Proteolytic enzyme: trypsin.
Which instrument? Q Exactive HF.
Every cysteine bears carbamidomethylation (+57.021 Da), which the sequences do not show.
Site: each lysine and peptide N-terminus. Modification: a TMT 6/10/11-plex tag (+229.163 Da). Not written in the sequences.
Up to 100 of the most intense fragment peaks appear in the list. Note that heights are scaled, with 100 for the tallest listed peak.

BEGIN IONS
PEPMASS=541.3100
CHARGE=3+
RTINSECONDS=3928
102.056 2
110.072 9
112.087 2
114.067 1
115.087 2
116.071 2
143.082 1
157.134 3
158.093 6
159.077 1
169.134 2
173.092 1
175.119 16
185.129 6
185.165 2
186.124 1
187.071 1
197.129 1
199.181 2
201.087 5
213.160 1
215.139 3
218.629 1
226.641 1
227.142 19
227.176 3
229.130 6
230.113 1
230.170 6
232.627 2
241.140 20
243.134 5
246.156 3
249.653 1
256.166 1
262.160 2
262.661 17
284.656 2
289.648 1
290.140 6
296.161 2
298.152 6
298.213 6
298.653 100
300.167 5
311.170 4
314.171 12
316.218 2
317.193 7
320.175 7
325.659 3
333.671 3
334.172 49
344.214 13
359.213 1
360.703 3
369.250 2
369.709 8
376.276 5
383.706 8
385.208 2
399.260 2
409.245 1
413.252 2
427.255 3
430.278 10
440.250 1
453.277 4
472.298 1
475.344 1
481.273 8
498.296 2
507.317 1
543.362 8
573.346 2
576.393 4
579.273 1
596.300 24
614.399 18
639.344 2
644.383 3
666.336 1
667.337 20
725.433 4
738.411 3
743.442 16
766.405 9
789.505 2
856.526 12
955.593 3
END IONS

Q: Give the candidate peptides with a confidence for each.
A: {"NHDAVLEALLAAR": "90%"}

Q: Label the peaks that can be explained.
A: 102.056: immonium E | 110.072: immonium H | 112.087: immonium R-NH3 | 115.087: int. AA-CO | 143.082: int. AA | 157.134: int. AL-CO | 158.093: y1-NH3 | 159.077: int. DA-CO | 173.092: int. EA-CO | 175.119: y1 | 185.129: int. AL | 185.165: int. VL-CO | 187.071: int. DA | 199.181: int. LL-CO | 201.087: int. EA | 213.160: int. VL | 215.139: int. LE-CO | 227.176: int. LL | 229.130: y2-NH3 | 230.170: cleaved tag | 232.627: b2-NH3++ | 241.140: b2++ | 243.134: int. LE | 246.156: y2 | 256.166: int. LAA | 289.648: b3-H2O++ | 290.140: b3-NH3++ | 296.161: int. LEA-H2O | 298.213: int. ALL | 298.653: b3++ | 300.167: y3-NH3 | 314.171: int. LEA | 316.218: a1 | 317.193: y3 | 325.659: b4-NH3++ | 334.172: b4++ | 344.214: b1 | 369.250: int. ALLA | 383.706: b5++ | 413.252: y4-NH3 | 427.255: int. LEAL | 430.278: y4 | 440.250: b6++ | 453.277: a2 | 481.273: b2 | 543.362: y5 | 579.273: b3-NH3 | 596.300: b3 | 614.399: y6 | 639.344: a4 | 667.337: b4 | 725.433: y7-H2O | 738.411: a5 | 743.442: y7 | 766.405: b5 | 856.526: y8 | 955.593: y9

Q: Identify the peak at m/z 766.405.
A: m/z 766.405 is labelled b5, which refers to the first 5 residues (NHDAV), charge 1+.